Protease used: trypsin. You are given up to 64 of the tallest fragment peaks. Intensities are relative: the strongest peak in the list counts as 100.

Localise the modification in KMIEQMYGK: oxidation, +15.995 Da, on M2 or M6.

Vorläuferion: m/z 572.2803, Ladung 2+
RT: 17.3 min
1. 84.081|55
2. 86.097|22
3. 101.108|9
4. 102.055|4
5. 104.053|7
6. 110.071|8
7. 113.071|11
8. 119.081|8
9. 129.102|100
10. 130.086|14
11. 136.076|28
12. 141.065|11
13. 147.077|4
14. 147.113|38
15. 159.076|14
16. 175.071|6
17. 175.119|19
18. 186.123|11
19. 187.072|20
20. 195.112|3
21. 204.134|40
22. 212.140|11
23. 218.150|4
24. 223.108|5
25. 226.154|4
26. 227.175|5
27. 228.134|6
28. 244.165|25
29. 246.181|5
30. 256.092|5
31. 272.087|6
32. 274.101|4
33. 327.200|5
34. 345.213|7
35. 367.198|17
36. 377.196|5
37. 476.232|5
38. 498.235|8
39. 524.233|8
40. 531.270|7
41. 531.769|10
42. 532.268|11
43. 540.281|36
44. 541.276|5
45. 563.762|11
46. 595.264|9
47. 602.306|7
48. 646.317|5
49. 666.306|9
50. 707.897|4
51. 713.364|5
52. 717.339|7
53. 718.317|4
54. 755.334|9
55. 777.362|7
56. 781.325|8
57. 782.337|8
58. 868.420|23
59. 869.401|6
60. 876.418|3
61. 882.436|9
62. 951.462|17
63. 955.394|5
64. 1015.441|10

The fragment evidence, y4 at 498.235, y6 at 755.334 and y7 at 868.420, agrees with M2 but not with M6. So it is M2: KM(ox)IEQMYGK.

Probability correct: 99%
Fragment annotation: 84.08 imm. K-NH3, 86.10 imm. L/I, 101.11 a1, 102.06 imm. E, 104.05 imm. M, 129.10 y1-H2O, 130.09 y1-NH3, 136.08 imm. Y, 147.11 y1, 186.12 y2-H2O, 204.13 y2, 212.14 b2-CH4SO, 367.20 y3, 498.24 y4, 540.28 precursor-CH4SO²⁺, 563.76 precursor-NH3²⁺, 646.32 b5, 713.36 b6-CH4SO, 755.33 y6, 777.36 b6, 868.42 y7, 951.46 y8-CH4SO, 1015.44 y8